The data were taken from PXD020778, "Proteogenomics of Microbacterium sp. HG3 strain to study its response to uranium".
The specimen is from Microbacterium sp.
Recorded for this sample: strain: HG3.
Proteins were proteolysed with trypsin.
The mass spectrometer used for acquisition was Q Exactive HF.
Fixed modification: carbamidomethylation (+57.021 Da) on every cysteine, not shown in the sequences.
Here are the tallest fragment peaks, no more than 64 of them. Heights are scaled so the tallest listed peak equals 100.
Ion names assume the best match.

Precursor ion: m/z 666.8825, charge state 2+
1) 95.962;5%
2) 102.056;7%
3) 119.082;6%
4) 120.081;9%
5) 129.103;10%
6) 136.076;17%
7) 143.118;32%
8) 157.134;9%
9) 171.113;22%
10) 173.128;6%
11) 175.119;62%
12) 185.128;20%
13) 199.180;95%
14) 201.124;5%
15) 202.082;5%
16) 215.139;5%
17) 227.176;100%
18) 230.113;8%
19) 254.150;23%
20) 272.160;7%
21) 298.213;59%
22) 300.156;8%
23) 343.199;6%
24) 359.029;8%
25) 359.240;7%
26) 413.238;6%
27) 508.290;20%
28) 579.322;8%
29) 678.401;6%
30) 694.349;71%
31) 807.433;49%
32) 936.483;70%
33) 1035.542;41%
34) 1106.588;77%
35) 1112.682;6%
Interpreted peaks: 102.056: E immonium; 136.076: Y immonium; 143.118: AV-CO internal; 157.134: LA-CO internal; 171.113: AV internal; 175.119: y1; 185.128: LA internal; 199.180: a2; 227.176: b2; 298.213: b3; 300.156: AVE internal; 413.238: LAVE internal; 508.290: y4; 694.349: y6; 807.433: y7; 936.483: y8; 1035.542: y9; 1106.588: y10
Proposed peptides:
  LLAVELGEYGIR [almost certain, 99%]
Modifications: none
Molecular formula: C61H101N15O18
Monoisotopic mass: 1331.7449 Da
Measured neutral mass: 1331.750 Da